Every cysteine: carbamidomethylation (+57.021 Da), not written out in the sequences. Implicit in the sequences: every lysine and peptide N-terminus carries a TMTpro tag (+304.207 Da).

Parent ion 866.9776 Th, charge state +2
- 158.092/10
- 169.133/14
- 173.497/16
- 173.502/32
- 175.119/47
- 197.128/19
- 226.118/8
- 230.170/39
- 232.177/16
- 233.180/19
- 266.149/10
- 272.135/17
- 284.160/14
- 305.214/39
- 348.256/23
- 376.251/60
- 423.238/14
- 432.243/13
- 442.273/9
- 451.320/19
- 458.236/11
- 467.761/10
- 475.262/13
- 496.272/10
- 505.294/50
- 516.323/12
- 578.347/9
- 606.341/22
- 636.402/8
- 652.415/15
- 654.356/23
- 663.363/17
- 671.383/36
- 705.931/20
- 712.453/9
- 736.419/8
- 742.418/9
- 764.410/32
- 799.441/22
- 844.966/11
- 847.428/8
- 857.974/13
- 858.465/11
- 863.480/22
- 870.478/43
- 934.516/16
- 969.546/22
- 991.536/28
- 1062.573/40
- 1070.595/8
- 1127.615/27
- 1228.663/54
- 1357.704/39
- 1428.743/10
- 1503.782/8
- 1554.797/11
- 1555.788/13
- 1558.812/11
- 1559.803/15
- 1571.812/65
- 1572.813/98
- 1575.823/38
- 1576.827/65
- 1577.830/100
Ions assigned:
ion	m/z
y1-NH3	158.092
internal PV-CO	169.133
y1	175.119
internal PV	197.128
internal GAP	226.118
internal PVS-H2O	266.149
y2-NH3	272.135
internal PVS	284.160
tag ion	305.214
a1	348.256
b1	376.251
y4-NH3	458.236
y4	475.262
b2	505.294
a3	578.347
b3	606.341
y6-NH3	654.356
b4	663.363
y6	671.383
a5	736.419
y7	742.418
b5	764.410
y8	799.441
precursor-H2O²⁺	857.974
precursor-NH3²⁺	858.465
b6	863.480
y9	870.478
b7	934.516
y10	969.546
b8	991.536
b9	1062.573
y11	1070.595
y12	1127.615
y13	1228.663
y14	1357.704
Top candidate: AETGTVAGAPVSVNR (almost certain)
Modifications: only the fixed ones; Calculated monoisotopic mass: 1731.9440 Da; Precursor mass error: -1.9 ppm; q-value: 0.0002; Observed mass: 1731.941 Da; Order not fixed by the main ion series: P10-V11, S12-N14

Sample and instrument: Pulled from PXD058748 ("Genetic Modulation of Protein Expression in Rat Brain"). The sample derives from Rattus norvegicus. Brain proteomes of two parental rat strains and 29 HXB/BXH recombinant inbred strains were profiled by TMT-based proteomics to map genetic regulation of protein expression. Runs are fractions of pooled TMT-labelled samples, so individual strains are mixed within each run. Whole brain lysed in urea, Lys-C and trypsin digestion, 11-plex or 16-plex TMT labelling, offline basic reversed-phase fractionation, acidic LC-MS/MS on Orbitrap Fusion. Sample details: material: whole brain. Enzyme used for proteolysis: trypsin. The measurements used Orbitrap Fusion as the mass spectrometer and HCD for fragmentation.